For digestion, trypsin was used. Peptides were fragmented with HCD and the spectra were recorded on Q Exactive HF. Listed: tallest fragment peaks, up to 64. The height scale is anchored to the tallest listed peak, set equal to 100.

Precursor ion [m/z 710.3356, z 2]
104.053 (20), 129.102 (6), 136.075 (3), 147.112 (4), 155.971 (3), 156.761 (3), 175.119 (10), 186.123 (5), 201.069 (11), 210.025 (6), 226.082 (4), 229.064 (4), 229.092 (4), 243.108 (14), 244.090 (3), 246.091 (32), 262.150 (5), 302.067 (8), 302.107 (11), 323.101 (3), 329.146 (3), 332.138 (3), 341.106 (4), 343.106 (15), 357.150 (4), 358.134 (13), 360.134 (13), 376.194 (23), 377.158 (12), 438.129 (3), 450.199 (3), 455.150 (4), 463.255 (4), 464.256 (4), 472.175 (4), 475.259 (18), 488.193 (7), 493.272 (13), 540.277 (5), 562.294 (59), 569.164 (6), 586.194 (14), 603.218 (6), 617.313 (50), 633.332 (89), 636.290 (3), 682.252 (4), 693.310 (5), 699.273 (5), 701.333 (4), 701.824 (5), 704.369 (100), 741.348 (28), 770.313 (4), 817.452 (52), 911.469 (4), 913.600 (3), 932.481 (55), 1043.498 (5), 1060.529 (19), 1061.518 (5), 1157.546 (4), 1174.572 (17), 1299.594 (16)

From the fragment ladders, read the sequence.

The precursor, m/z 710.3356 with charge state 2+, has neutral mass 1418.657 Da.

From a start of water plus a proton (19.018), the y ions read from the C-terminal end:
y1 175.119: +156.101 = R
y2 262.150: +87.031 = S
y3 376.194: +114.044 = N
y4 475.259: +99.065 = V
y5 562.294: +87.035 = S
y6 633.332: +71.038 = A
y7 704.369: +71.037 = A
y8 817.452: +113.083 = L/I
y9 932.481: +115.029 = D
y10 1060.529: +128.048 = Q
y11 1174.572: +114.043 = N
Last y -> MH+ (whole peptide): 245.09 = perhaps M + N (order unknown)

b ions: N-terminus first, starting mass one proton (1.007):
b2 246.091: +245.084 = perhaps M + N (order unknown)
b3 360.134: +114.043 = N
b4 488.193: +128.059 = Q
b5 603.218: +115.025 = D

From these steps alone: <gap 245.084>NQDLAASVNSR. Each L may be isoleucine.

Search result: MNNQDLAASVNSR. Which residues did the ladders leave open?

- MN: calculated 245.083, observed 245.084
Whole peptide: calculated 1418.657 Da, measured 1418.657.

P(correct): 99%
Fragment matches: 104.053 (imm M) | 175.119 (y1) | 229.064 (b2-17) | 229.092 (NN internal) | 243.108 (NQ internal) | 246.091 (b2) | 262.150 (y2) | 332.138 (a3) | 343.106 (b3-17) | 357.150 (NNQ internal) | 358.134 (NQD internal) | 360.134 (b3) | 376.194 (y3) | 472.175 (NNQD internal) | 475.259 (y4) | 488.193 (b4) | 562.294 (y5) | 586.194 (b5-17) | 603.218 (b5) | 633.332 (y6) | 699.273 (b6-17) | 701.333 (precursor-18^2+) | 701.824 (precursor-17^2+) | 704.369 (y7) | 770.313 (b7-17) | 817.452 (y8) | 932.481 (y9) | 1060.529 (y10) | 1157.546 (y11-17) | 1174.572 (y11)